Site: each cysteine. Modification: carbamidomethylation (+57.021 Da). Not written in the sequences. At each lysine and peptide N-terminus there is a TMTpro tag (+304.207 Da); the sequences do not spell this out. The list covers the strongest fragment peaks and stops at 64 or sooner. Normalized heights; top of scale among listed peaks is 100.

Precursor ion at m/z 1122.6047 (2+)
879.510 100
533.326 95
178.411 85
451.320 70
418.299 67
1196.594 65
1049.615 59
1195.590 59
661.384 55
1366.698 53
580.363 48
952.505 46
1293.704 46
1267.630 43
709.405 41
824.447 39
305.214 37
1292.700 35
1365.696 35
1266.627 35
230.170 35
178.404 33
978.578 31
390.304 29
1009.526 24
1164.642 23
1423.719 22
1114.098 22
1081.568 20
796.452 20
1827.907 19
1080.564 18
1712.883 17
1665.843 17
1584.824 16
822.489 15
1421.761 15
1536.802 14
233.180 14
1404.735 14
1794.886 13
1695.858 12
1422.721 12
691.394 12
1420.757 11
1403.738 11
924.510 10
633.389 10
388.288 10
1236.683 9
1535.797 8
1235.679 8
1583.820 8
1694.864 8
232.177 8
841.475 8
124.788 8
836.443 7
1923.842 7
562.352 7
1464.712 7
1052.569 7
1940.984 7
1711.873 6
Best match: IDQYQGADAVGLEEK - 99%
Chemical formula: C86[13C]14H160N20[15N]4O33; Share of listed intensity explained: 81%; Bond coverage: 14 of 14; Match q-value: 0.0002; Protein match: Thioredoxin-like protein 1 (TXNL1, O43396); Position in protein: 88-102; Taxon: Homo sapiens; Observed mass: 2243.195 Da; Residues whose order the peaks leave open: none
Fragment assignments:
y5 879.51
b2 533.33
y1 451.32
b1 418.30
b8 iso1 1196.59
y7 1049.62
b8 1195.59
b3 661.38
b10 iso1 1366.70
y2 580.36
b5 952.51
y10 iso1 1293.70
b9 iso1 1267.63
y3 709.41
b4 824.45
tag ion 305.21
y10 1292.70
b10 1365.70
b9 1266.63
y6 978.58
a1 390.30
b6 1009.53
y8 1164.64
precursor-NH3(2+) 1114.10
b7 iso1 1081.57
a4 796.45
b7 1080.56
y4 822.49
y11 iso1 1421.76
b12 iso1 1536.80
y11-NH3 iso1 1404.74
y13-NH3 iso1 1695.86
b11 1422.72
y3-H2O 691.39
y11 1420.76
y11-NH3 1403.74
a5 924.51
a3 633.39
y9 iso1 1236.68
b12 1535.80
y9 1235.68
y12 1583.82
y13-NH3 1694.86
y2-H2O 562.35
a7 1052.57
y13 1711.87

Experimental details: The sample was obtained from Homo sapiens. The sample: strain: HCT116; material: cell lysate; extract: soluble fraction after 48-58 °C heat gradient; multiplexed treatments: water control, O-acetyl-ADP-ribose, ADP-ribose, nicotinamide, NAD, AMP (1 mM each). Proteolysis was carried out with trypsin. Instrument used: Orbitrap Fusion Lumos. Fragmentation used: HCD.